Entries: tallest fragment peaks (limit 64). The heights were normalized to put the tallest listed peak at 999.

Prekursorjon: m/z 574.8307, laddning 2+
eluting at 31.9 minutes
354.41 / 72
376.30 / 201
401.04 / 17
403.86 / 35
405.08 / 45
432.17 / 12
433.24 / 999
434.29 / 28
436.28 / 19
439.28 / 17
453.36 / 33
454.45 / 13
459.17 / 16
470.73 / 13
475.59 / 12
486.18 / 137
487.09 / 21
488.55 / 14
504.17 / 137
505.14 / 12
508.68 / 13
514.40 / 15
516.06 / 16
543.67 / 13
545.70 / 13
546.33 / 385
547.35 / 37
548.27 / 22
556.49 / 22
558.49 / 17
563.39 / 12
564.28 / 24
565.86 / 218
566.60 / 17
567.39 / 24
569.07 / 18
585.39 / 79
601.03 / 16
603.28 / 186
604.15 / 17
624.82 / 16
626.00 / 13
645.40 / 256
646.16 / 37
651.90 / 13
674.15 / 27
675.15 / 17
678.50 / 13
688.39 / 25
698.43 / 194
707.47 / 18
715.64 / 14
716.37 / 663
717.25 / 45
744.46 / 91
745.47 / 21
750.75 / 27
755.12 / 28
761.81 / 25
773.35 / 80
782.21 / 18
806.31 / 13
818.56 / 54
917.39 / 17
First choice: DMGTVVLGK(+229.16)
Probability: 0.99
Calculated mass: 1147.6474 Da | Precursor mass error: -0.5 ppm | Matched intensity: 80% | Neutral mass: 1147.647 Da | Order not fixed by the main ion series: D1-T4
What each peak is: 376.30 is y1 | 433.24 is y2 | 546.33 is y3 | 645.40 is y4 | 744.46 is y5 | 405.08 is b4 | 504.17 is b5 | 603.28 is b6 | 716.37 is b7 | 773.35 is b8 | 486.18 is b5-H2O | 698.43 is b7-H2O | 688.39 is a7 | 565.86 is prec-H2O(2+) | 434.29 is y2+i | 487.09 is b5-H2O+i | 505.14 is b5+i | 547.35 is y3+i | 604.15 is b6+i | 717.25 is b7+i | 745.47 is y5+i

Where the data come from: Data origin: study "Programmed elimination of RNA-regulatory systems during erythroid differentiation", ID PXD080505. Species listed for the study: Homo sapiens and Mus musculus. Conditions of this sample: material: sorted blood reticulocytes; method: TMT multiplexed, SPS-MS3 with FAIMS; fraction: BPRP fraction 01. Proteolytic enzyme: trypsin. Fragmented using CID. Fragments were measured at unit resolution, so match them within 0.5 m/z.